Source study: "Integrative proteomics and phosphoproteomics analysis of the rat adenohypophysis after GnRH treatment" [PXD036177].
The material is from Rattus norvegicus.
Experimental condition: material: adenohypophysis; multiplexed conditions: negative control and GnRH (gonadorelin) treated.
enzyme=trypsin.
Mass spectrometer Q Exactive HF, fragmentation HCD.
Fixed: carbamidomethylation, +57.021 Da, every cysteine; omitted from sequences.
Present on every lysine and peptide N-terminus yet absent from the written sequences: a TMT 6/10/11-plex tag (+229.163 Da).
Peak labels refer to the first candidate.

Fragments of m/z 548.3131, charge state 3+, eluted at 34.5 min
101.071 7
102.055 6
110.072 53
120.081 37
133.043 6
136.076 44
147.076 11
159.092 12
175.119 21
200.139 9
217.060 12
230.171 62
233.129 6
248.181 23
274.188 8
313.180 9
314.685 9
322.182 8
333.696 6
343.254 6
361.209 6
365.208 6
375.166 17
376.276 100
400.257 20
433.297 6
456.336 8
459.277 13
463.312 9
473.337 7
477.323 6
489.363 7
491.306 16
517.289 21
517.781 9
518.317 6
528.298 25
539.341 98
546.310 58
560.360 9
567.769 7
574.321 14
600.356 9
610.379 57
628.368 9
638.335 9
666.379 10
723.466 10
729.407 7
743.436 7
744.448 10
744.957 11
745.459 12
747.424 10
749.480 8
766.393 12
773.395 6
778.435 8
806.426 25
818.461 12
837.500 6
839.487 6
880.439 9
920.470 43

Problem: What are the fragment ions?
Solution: 101.071 (imm(Q)) | 136.076 (imm(Y)) | 230.171 (whole tag) | 375.166 (int. PYN) | 376.276 (y1) | 459.277 (b2) | 518.317 (a3) | 528.298 (b3-H2O) | 539.341 (y2) | 546.310 (b3) | 610.379 (y3) | 723.466 (y4) | 778.435 (a5) | 806.426 (b5) | 837.500 (y5) | 920.470 (b6)

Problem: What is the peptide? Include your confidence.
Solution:
#1 TQSPYNLAYK 99%